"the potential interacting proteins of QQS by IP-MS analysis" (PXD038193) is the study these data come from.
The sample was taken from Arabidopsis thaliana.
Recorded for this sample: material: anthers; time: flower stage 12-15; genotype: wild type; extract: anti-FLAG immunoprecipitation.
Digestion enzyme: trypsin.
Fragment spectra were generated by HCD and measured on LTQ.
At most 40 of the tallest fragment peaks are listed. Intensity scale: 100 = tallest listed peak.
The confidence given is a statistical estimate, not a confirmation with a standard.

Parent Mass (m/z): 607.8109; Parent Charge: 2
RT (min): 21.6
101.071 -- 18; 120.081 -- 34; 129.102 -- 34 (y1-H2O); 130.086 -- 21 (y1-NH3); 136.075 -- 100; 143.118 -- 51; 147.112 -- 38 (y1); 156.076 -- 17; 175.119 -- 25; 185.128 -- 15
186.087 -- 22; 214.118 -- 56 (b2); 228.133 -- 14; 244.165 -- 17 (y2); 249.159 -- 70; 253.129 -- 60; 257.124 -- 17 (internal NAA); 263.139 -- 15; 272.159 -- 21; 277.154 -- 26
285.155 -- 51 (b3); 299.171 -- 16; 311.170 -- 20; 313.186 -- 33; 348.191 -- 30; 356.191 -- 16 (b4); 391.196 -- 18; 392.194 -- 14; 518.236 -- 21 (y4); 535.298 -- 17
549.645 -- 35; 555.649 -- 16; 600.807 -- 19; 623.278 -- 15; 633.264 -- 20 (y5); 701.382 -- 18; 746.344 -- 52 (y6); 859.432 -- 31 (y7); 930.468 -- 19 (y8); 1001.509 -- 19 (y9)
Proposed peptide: VNAAILDC(+57.02)NPK
Confidence: very strong
Modified residues: carbamidomethylation on C8
Monoisotopic mass: 1213.6125 Da
Mass error: -4.3 ppm
Intensity explained: 36%
Bonds covered: 8 of 10
Observed mass: 1213.607 Da
Stretches of unproven order: V1-N2, C8-N9